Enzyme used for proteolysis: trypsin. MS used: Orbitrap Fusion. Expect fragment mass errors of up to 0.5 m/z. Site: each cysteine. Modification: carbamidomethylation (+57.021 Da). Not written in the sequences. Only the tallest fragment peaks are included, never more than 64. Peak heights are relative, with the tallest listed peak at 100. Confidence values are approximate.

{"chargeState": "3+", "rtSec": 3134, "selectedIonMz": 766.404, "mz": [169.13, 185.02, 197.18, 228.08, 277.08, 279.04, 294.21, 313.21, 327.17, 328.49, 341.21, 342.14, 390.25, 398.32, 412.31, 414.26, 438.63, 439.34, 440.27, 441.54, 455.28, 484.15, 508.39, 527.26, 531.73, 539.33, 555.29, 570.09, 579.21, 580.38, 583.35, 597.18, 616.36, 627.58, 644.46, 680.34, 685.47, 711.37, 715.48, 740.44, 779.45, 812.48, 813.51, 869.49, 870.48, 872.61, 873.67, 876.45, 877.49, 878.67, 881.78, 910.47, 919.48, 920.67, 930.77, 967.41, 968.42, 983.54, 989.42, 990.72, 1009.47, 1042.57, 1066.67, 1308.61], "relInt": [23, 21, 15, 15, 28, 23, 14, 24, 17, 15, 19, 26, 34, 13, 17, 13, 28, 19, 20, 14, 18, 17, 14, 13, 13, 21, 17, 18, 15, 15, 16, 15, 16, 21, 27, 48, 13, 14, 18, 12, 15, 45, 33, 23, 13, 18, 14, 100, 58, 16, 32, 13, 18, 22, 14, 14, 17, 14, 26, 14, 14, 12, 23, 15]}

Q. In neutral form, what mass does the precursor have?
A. Mass (neutral) 2296.190 Da, computed as (m/z − 1.00728) × 3.

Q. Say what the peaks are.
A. y2 +M[+15.9949]K (294.21), y3++ +V (197.18), y4 +D (508.39), y5 +A (579.21), y6 +T (680.34), y7 +V (779.45), y7++ (390.25), y8 +P (876.45), y9 +L (989.42), y11++ +LE (616.36), b3 +GIG (228.08), b4 +I (341.21), b5 +V (440.27), b10 (1009.47), b11 +G (1066.67), b13 +LE (1308.61), b14++ +L (711.37), y2-NH3 (277.08), a4 (313.21), a5 (412.31), y8 iso1 (877.49)

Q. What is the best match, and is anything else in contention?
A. GIGIVPDELDGLELPVTADVM[+15.9949]K
Chance of being right: 99%
Other candidates: none

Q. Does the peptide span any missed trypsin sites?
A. None.

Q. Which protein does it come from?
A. Transcription termination factor MTERF4, chloroplastic (MTERF4, Q9ZT96), residues 127 to 148 (not unique: other genes encoding it, 2).

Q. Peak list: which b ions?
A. b3, b4, b5, b10, b11, b13 and b14.